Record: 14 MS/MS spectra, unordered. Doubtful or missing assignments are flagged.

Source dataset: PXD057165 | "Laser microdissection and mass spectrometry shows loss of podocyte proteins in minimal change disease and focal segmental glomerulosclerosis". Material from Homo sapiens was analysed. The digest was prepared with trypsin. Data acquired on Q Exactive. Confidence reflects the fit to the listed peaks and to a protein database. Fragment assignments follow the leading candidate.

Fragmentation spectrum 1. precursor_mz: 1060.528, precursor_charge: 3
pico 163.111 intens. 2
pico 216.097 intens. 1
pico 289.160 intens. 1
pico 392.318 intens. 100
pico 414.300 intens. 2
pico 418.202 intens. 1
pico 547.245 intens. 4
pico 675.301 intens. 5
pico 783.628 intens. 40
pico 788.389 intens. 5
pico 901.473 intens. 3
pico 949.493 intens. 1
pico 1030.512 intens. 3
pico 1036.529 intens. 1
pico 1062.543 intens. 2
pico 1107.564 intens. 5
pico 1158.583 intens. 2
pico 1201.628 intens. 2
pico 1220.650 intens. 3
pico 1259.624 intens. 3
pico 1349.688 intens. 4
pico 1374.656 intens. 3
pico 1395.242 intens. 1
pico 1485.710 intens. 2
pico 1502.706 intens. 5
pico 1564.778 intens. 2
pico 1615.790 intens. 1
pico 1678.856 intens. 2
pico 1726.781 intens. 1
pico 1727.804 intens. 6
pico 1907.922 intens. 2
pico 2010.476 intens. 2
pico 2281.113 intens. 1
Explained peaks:
y6+: 788.39
y5+: 675.30
y12+: 1502.71
b10+: 1107.56
y4+: 547.25
b12+: 1349.69
y7+: 901.47
b11+: 1220.65
y8+: 1030.51
y11+: 1374.66
y10+: 1259.62
y9+: 1158.58
b14+: 1564.78
y3+: 418.20
y13+: 1615.79
y2+: 289.16
b9+: 1036.53
b8+: 949.49
First choice: SSKLTK(+42.01)DFSALESQLQDTQELLQEENR (weak); alternatively SSK(+42.01)LTKDFSALESQLQDTQELLQEENR (very weak)

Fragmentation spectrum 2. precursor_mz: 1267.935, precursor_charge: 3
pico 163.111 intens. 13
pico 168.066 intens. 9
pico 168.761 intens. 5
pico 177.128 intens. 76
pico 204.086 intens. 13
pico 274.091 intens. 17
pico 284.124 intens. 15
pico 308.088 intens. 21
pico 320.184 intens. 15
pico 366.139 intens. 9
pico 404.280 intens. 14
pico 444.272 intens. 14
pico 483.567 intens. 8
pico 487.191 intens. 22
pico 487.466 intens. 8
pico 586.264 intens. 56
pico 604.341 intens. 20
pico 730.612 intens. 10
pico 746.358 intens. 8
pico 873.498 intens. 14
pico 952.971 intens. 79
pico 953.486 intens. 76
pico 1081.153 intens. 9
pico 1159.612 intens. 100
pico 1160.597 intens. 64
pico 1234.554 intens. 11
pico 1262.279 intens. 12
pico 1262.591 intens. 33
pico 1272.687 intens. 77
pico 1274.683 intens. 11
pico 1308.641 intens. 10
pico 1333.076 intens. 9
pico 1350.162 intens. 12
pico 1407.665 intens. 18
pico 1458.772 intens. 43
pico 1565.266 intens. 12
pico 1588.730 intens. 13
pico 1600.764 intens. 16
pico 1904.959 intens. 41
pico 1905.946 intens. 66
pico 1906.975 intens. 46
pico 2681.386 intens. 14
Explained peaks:
y10+: 1159.61
y16++: 952.97
y11+: 1272.69
y16+ isotope: 1905.95
b6-NH3+: 586.26
y12+: 1458.77
y16+: 1904.96
b5-NH3+: 487.19
y5+: 604.34
internal PGE: 284.12
y7+: 873.50
parent-NH3+++: 1262.28
First choice: QGFGNVATNTDGKNYC(+57.02)GLPGEYWLGNDK(+27.99)ISQLTR (very weak)

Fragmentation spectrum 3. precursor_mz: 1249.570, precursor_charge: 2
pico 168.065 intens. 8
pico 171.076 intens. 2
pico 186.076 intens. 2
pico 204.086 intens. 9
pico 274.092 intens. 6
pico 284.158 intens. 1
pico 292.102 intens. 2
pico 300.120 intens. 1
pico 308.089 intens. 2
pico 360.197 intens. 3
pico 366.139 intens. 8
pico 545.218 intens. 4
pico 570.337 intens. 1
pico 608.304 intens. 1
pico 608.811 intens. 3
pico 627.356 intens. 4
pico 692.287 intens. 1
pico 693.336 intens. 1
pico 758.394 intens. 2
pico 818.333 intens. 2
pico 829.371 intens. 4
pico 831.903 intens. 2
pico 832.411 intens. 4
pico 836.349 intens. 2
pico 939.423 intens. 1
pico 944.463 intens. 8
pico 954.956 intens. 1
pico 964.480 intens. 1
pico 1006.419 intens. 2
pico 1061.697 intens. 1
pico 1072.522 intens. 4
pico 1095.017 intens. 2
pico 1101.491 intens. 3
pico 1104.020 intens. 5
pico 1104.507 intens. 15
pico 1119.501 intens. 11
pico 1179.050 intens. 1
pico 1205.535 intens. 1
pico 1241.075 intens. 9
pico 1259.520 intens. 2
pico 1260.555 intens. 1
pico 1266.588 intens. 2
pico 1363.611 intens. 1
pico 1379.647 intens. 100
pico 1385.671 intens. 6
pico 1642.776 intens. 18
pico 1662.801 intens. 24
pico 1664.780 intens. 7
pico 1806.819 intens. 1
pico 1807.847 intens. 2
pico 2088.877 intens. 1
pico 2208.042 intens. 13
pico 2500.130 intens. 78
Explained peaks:
y13+: 1379.65
y16+: 1662.80
b12+: 1119.50
parent-NH3++: 1241.08
y9+: 944.46
y22++: 1104.02
internal P(+15.99)GETGS: 545.22
y6+: 627.36
y16++ isotope: 832.41
y10+: 1072.52
y3+: 360.20
b12-H2O+: 1101.49
internal P(+15.99)G: 171.08
y16++: 831.90
y7+: 758.39
b9+: 836.35
y22-H2O++: 1095.02
y12+: 1266.59
b9-H2O+: 818.33
b11+: 1006.42
y5+: 570.34
internal P(+15.99)GE: 300.12
y18+: 1806.82
internal P(+15.99)GI: 284.16
b7+: 692.29
First choice: SGFP(+15.99)GETGSP(+15.99)GIP(+15.99)GHQGEMGPLGQR (moderate)

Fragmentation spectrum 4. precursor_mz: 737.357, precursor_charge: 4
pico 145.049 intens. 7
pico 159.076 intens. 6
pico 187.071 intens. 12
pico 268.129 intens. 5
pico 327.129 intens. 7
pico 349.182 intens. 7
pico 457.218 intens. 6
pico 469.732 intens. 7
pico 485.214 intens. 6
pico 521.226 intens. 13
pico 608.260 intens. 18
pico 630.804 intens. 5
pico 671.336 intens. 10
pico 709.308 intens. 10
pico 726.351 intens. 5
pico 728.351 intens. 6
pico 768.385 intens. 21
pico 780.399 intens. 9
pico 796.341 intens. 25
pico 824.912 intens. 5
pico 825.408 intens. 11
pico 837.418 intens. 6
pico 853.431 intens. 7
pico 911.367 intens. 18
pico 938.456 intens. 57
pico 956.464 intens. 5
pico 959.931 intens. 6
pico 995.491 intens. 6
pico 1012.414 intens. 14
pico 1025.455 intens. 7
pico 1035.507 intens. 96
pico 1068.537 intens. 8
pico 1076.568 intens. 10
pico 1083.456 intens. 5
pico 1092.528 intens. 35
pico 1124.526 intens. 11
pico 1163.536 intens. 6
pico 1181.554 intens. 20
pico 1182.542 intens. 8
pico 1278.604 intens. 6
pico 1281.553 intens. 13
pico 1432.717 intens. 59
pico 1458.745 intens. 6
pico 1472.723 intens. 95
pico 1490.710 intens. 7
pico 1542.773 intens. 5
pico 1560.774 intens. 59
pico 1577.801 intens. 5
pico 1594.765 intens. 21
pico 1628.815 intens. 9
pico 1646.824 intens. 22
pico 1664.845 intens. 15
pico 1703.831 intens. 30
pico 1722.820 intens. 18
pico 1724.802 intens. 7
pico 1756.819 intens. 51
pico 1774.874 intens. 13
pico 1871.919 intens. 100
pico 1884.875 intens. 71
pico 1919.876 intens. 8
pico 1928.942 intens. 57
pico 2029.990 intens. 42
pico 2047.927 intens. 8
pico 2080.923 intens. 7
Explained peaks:
b15-NH3+: 1560.77
y8+: 796.34
b16-H2O+: 1646.82
y6+: 608.26
y9+: 911.37
b16+: 1664.85
y10+: 1012.41
y5+: 521.23
y13+: 1281.55
y7+: 709.31
b15-H2O++: 780.40
y3+: 349.18
b14-H2O+: 1458.75
b15+: 1577.80
y11+: 1083.46
First choice: QEKPAEKPAETPVATSPTATDSTSGDSSR picked at isotope +1 (strong)
Cleavages seen: 10 of 28
Order not fixed by the main ion series: Q1-T15, P17-T18, G25-D26, S27-R29

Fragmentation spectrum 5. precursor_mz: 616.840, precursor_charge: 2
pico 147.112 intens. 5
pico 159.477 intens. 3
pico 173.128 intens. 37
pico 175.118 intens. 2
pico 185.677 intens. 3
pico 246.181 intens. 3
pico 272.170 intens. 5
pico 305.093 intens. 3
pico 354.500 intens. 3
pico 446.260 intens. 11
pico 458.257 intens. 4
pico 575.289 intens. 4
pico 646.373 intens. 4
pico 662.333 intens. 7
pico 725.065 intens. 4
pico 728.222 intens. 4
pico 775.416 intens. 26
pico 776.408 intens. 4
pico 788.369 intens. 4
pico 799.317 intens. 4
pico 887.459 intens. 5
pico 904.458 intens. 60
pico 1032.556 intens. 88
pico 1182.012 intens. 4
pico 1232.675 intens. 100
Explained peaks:
parent+: 1232.68
y9+: 1032.56
y8+: 904.46
a2+: 173.13
y7+: 775.42
y4+: 446.26
y1+: 147.11
b4+: 458.26
y2+: 246.18
First choice: SLKEE(+14.02)SVEAVK (weak); alternatively SLKEESVE(+14.02)AVK (very weak)

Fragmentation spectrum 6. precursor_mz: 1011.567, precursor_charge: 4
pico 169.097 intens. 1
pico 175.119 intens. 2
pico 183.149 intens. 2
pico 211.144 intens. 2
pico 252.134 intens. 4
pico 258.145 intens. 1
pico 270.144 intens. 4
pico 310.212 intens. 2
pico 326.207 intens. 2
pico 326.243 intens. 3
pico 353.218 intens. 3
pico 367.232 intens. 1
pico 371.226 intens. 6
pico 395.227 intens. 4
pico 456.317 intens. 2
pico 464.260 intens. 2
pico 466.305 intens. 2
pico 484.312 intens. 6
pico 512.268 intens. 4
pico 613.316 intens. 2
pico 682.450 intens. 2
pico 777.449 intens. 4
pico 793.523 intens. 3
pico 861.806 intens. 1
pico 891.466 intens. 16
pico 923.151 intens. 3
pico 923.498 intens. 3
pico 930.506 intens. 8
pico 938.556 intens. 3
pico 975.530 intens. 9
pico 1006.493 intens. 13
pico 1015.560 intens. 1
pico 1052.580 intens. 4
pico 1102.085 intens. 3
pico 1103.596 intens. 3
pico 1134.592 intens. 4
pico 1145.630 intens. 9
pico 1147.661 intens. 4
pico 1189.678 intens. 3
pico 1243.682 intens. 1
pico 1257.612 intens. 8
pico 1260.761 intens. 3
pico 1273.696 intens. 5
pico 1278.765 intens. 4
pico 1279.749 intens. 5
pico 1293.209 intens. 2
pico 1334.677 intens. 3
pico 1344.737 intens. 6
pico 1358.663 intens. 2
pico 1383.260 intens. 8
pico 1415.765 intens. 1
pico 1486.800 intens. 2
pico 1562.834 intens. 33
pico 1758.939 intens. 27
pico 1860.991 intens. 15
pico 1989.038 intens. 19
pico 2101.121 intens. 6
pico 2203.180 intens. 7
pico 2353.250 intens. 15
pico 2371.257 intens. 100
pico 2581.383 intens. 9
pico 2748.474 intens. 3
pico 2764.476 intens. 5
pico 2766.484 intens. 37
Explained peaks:
y21+: 2371.26
y13+: 1562.83
y15+: 1758.94
y17+: 1989.04
y7+: 891.47
y21-H2O+: 2353.25
y8+: 1006.49
y23+: 2581.38
y16++: 930.51
y25++: 1383.26
y19+: 2203.18
b4+: 371.23
b5+: 484.31
internal PAT: 270.14
b12-H2O+: 1147.66
y9+: 1134.59
b13+: 1278.77
internal PATLE: 512.27
internal PAT-H2O: 252.13
internal LPSP: 395.23
b8+: 793.52
y19++: 1102.09
b13-H2O+: 1260.76
y25-NH3+: 2748.47
b4-H2O+: 353.22
b5-H2O+: 466.31
a5+: 456.32
internal LP-CO: 183.15
y1+: 175.12
internal PATLET: 613.32
internal LPV: 310.21
internal LP: 211.14
internal PA: 169.10
b3+: 258.15
First choice: LGSLLPVLSPTSLPSPLPATLETPVPAFLKN(+0.98)QEFLQAR (strong)
Cleavages seen: 16 of 37
Order not fixed by the main ion series: L1-S3, P6-L8, S9-L13, P14-S15, P16-L17, P18-A19, T20-L21, P24-V25, P26-L29, Q32-A37

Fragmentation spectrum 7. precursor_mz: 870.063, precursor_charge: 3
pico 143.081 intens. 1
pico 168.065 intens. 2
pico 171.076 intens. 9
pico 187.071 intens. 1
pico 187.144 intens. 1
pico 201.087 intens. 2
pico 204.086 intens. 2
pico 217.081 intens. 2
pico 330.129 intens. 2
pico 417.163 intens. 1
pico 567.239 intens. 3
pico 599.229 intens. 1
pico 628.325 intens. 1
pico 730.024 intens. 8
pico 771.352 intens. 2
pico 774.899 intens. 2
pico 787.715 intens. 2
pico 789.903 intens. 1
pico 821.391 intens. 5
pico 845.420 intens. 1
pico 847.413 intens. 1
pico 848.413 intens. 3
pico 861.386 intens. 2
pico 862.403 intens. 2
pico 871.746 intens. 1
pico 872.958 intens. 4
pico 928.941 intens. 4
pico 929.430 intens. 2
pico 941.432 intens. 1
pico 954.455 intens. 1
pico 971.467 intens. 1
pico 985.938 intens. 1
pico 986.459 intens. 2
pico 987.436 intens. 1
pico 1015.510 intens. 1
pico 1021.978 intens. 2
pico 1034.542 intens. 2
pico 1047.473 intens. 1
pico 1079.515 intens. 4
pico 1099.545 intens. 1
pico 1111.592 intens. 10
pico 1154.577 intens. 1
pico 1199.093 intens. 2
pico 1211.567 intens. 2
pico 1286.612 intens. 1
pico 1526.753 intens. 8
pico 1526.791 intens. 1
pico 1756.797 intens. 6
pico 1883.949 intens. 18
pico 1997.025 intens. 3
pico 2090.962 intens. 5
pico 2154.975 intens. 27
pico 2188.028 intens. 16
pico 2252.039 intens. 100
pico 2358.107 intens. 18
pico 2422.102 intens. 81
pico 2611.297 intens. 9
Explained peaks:
y21+: 2252.04
y23+: 2422.10
y20+: 2154.98
internal P(+15.99)G: 171.08
y14+: 1526.75
y16+: 1756.80
y15++: 821.39
b6+: 567.24
y23++: 1211.57
internal DVD: 330.13
internal P(+15.99)G-CO: 143.08
b2+: 187.07
First choice: GEP(+15.99)GPP(+15.99)ADVDDC(+57.02)PRIP(+15.99)GLP(+15.99)GAP(+15.99)GMR (very weak); alternatively GEP(+15.99)GP(+15.99)PADVDDC(+57.02)PRIP(+15.99)GLP(+15.99)GAP(+15.99)GMR (very weak)

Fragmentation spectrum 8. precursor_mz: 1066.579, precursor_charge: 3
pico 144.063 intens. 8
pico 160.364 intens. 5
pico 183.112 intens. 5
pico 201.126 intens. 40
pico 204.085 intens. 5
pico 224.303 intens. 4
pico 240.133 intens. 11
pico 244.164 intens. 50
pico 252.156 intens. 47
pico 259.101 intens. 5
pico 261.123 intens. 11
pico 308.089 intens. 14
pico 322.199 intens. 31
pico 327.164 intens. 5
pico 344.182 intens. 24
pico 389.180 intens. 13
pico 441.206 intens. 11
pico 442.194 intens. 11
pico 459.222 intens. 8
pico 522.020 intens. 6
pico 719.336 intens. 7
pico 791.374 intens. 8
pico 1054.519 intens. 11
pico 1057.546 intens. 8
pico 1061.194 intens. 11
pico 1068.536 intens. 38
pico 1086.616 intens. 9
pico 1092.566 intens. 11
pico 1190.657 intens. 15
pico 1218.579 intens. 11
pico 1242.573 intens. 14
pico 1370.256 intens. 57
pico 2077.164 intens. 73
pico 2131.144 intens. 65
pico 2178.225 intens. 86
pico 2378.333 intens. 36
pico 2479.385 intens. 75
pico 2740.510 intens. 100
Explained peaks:
y18+: 2178.23
y21+: 2479.39
y17+: 2077.16
y23++: 1370.26
y2+: 244.16
b2+: 201.13
y20+: 2378.33
b5-NH3+: 442.19
b5-H2O+: 441.21
internal PY: 261.12
b3-H2O+: 240.13
b12+: 1218.58
b5+: 459.22
b7+: 719.34
b4-H2O+: 327.16
b2-H2O+: 183.11
internal GSN: 259.10
First choice: LSGSNPYTTVTPQIINSK(+42.01)WEKVQQLVPK (very weak)

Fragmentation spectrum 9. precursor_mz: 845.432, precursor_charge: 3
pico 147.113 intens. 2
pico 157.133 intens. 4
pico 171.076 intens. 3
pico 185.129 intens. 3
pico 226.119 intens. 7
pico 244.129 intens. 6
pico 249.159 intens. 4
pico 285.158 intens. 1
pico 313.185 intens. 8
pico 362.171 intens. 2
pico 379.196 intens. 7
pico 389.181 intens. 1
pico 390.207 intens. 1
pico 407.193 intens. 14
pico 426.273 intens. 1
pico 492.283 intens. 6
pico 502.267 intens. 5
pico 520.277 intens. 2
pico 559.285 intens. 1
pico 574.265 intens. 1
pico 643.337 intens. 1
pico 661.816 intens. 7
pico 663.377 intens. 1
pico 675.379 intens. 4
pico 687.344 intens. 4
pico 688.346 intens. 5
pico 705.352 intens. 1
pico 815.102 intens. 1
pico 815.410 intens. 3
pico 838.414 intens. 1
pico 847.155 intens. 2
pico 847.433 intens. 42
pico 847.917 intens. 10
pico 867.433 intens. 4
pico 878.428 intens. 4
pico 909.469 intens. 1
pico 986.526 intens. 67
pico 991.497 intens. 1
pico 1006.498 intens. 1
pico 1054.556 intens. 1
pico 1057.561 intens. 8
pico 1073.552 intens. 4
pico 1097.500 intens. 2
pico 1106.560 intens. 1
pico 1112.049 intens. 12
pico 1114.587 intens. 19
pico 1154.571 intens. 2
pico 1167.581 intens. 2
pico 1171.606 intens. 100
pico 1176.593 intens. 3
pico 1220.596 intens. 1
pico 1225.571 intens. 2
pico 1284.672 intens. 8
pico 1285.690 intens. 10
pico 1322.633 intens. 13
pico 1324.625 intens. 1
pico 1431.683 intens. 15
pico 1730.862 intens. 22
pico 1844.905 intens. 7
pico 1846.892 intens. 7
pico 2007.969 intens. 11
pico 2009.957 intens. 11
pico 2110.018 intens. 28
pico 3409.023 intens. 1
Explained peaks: nothing assigned
First choice: unidentified

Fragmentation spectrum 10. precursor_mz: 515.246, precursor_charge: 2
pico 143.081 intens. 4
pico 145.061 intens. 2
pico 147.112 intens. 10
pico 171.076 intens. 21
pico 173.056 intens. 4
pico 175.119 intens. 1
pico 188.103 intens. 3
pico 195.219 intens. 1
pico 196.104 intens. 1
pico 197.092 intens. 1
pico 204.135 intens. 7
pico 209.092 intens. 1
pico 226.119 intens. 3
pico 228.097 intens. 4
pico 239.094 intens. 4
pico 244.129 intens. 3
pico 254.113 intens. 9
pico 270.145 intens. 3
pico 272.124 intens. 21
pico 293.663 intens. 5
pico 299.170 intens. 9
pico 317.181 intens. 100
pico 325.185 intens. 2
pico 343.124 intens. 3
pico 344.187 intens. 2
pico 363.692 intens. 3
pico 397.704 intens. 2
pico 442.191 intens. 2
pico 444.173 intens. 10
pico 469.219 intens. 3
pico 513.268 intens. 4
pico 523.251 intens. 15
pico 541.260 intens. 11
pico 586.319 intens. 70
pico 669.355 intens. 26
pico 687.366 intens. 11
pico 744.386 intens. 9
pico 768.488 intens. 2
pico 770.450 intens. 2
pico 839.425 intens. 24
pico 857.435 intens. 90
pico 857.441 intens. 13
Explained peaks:
y3+: 317.18
y9+: 857.44
y6+: 586.32
y7-H2O+: 669.36
y9-H2O+: 839.43
internal P(+15.99)G: 171.08
internal P(+15.99)GT: 272.12
internal P(+15.99)GTP(+15.99)GV: 541.26
y7+: 687.37
b5+: 444.17
y1+: 147.11
internal P(+15.99)GT-H2O: 254.11
y3-H2O+: 299.17
y8+: 744.39
y2+: 204.14
y6++: 293.66
b2+: 173.06
internal P(+15.99)G-CO: 143.08
internal P(+15.99)GV: 270.15
y8-H2O++: 363.69
b4+: 343.12
y7++: 344.19
internal P(+15.99)GTP(+15.99)G: 442.19
a2+: 145.06
First choice: GDP(+15.99)GTP(+15.99)GVP(+15.99)GK (moderate)

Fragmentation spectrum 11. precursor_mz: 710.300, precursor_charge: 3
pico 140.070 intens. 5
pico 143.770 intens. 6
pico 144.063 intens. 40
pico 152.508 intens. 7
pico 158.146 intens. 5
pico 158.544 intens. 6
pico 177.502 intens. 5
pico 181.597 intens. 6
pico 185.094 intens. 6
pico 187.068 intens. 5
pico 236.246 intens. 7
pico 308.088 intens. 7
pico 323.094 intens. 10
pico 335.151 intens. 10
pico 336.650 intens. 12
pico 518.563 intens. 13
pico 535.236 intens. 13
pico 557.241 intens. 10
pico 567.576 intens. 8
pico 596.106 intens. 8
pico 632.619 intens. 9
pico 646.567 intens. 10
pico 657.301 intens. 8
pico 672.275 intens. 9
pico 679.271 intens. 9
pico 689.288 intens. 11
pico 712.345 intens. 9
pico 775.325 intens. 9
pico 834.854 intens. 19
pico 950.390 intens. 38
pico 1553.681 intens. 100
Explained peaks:
y12+: 1553.68
y15++: 950.39
y13++: 834.85
y4+: 535.24
y5++: 336.65
y2+: 335.15
y5+: 672.28
First choice: QTC(+57.02)AN(+0.98)NRHQC(+57.02)SVHAEC(+57.02)R (weak); alternatively QTC(+57.02)ANN(+0.98)RHQC(+57.02)SVHAEC(+57.02)R (very weak)

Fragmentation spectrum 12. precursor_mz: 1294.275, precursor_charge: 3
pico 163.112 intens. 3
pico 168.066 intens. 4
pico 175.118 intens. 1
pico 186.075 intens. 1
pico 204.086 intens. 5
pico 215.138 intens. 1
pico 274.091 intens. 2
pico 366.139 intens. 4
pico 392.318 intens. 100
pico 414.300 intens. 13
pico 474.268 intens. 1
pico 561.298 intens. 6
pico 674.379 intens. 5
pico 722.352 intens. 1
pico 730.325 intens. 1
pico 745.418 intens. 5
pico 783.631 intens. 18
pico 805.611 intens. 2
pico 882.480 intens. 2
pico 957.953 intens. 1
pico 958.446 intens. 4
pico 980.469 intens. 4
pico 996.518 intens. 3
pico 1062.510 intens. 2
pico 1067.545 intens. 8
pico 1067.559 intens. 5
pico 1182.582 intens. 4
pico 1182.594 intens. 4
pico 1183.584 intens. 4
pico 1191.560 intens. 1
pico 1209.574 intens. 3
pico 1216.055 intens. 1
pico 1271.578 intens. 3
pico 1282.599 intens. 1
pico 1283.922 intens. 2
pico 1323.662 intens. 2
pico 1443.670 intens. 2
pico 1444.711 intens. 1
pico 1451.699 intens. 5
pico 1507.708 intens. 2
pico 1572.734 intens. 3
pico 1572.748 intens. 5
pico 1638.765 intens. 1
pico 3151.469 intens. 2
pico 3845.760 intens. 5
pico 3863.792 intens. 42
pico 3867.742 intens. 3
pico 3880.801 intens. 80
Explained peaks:
parent+: 3880.80
y5+: 561.30
y6+: 674.38
y7+: 745.42
y10+: 1067.56
b13+: 1451.70
y11+ isotope: 1183.58
b9+: 980.47
y11+: 1182.58
y9+: 996.52
y14+: 1572.73
b11+: 1209.57
y23-NH3++: 1271.58
y28+: 3151.47
y27++: 1507.71
y8+: 882.48
a2+: 215.14
b11-H2O+: 1191.56
y4+: 474.27
y17++: 957.95
y1+: 175.12
b7+: 730.33
y13++: 722.35
First choice: EIGEATEHLTQLEADLTDVQDENFN(+0.98)ANHALSGLER (very strong)
Cleavages seen: 17 of 34
Order not fixed by the main ion series: E1-E7, T10-Q11, L12-E13, A14-D18, V19-D21, N23-F24, G32-E34

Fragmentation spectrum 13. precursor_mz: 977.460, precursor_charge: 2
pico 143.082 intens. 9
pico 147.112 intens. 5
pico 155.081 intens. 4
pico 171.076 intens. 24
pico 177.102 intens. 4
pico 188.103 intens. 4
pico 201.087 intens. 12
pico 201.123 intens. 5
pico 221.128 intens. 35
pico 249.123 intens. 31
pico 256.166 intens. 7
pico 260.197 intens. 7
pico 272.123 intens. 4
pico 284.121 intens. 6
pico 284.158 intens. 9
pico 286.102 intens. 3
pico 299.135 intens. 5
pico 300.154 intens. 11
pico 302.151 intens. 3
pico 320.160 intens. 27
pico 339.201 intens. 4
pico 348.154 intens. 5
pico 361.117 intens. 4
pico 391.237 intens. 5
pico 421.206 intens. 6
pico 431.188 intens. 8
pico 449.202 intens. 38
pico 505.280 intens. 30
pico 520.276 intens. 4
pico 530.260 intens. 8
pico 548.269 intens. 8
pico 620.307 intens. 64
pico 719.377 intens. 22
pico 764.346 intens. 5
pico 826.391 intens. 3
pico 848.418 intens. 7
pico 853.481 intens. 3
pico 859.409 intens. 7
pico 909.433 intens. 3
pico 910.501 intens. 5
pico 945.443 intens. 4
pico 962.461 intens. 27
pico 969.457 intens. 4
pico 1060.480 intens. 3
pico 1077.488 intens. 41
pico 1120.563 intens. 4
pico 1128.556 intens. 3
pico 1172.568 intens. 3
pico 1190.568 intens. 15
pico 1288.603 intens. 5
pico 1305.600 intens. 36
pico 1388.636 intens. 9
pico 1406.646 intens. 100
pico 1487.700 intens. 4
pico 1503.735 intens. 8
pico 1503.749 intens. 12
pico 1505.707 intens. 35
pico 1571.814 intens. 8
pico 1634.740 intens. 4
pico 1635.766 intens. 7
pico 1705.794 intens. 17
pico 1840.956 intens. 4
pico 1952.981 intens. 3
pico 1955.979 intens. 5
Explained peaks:
y12+: 1406.65
y5+: 620.31
y9+: 1077.49
b4+: 449.20
y11+: 1305.60
a2+: 221.13
y13+: 1505.71
b2+: 249.12
y4+: 505.28
b3+: 320.16
y8+: 962.46
y6+: 719.38
y15+: 1705.79
y10+: 1190.57
internal AE: 201.09
internal AEV: 300.15
y12-H2O+: 1388.64
b5+: 548.27
b5-H2O+: 530.26
b4-H2O+: 431.19
y7+: 848.42
y2+: 260.20
a4+: 421.21
internal FAE: 348.15
b7+: 764.35
y3+: 391.24
y1+: 147.11
internal VT: 201.12
a5+: 520.28
y13-H2O+: 1487.70
internal N(+0.98)NM: 361.12
b3-H2O+: 302.15
y10-H2O+: 1172.57
First choice: TFAEVTDLDNEVN(+0.98)NMLK (very strong)
Cleavages seen: 15 of 16
Order not fixed by the main ion series: T1-F2

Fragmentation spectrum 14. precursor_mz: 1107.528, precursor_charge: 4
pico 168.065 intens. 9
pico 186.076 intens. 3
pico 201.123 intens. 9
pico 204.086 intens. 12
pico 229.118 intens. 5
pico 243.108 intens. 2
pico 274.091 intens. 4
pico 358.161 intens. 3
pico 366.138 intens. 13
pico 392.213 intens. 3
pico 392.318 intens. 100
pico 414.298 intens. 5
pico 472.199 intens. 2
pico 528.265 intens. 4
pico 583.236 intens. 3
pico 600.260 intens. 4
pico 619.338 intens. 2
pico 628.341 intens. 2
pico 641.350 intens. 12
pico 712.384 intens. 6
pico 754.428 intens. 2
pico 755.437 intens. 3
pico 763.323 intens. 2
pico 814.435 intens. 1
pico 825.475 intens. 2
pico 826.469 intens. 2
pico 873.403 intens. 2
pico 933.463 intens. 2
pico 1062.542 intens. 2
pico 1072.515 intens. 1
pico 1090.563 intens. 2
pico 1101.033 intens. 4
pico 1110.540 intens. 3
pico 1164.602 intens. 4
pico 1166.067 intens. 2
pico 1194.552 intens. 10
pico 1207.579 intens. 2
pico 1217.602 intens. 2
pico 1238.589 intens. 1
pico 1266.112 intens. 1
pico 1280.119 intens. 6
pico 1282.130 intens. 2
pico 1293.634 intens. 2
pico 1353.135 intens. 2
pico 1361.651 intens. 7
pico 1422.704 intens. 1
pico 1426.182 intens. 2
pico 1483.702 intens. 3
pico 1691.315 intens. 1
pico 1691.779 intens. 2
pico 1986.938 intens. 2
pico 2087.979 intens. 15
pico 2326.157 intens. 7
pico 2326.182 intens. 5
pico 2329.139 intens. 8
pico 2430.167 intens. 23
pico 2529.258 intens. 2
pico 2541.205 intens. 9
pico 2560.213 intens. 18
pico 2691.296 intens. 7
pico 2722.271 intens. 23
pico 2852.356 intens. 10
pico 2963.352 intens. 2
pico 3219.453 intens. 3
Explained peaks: nothing assigned
First choice: unidentified